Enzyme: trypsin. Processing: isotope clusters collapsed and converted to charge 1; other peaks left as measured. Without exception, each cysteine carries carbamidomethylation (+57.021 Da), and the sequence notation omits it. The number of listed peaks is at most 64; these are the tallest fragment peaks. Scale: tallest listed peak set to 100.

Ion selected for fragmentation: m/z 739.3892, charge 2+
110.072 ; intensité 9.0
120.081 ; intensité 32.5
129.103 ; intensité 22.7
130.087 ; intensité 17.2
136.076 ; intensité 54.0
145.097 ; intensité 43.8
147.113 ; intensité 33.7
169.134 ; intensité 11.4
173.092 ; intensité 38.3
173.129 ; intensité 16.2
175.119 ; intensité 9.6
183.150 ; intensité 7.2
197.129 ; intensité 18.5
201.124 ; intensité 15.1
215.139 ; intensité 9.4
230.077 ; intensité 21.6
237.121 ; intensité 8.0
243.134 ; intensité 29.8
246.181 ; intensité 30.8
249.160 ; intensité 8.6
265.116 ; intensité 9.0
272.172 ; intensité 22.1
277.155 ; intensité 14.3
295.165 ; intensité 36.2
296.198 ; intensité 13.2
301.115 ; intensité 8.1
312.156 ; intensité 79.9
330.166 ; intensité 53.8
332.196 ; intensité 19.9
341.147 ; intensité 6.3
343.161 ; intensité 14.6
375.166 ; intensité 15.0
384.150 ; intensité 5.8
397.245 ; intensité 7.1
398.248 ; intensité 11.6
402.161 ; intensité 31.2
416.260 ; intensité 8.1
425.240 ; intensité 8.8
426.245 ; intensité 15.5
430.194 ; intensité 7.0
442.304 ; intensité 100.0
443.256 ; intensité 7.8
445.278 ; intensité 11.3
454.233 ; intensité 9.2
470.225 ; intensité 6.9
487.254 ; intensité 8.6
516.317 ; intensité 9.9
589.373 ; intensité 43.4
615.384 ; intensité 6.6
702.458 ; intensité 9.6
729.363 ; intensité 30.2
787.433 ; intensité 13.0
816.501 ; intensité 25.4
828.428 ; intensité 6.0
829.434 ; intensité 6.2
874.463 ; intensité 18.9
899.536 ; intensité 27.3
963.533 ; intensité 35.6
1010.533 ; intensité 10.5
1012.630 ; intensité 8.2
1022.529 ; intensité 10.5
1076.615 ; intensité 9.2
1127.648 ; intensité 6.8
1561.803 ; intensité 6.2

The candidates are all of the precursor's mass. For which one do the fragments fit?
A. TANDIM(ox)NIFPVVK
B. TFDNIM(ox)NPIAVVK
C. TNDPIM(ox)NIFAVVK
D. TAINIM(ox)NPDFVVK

TANDIM(ox)NIFPVVK (A).

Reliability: near certain
Assignments:
147.11 → y1 +K
246.18 → y2 +V
442.30 → y4 +PV
589.37 → y5 +F
702.46 → y6 +I
816.50 → y7 +N
963.53 → y8 +M(ox)
1076.62 → y9 +I
173.09 → b2 +TA
402.16 → b4 +ND
129.10 → y1-18
130.09 → y1-17
899.54 → y8-64
1127.65 → y10-64
384.15 → b4-18
145.10 → a2
296.20 → int PVV
301.12 → int AND
343.16 → int NDI
120.08 → imm. F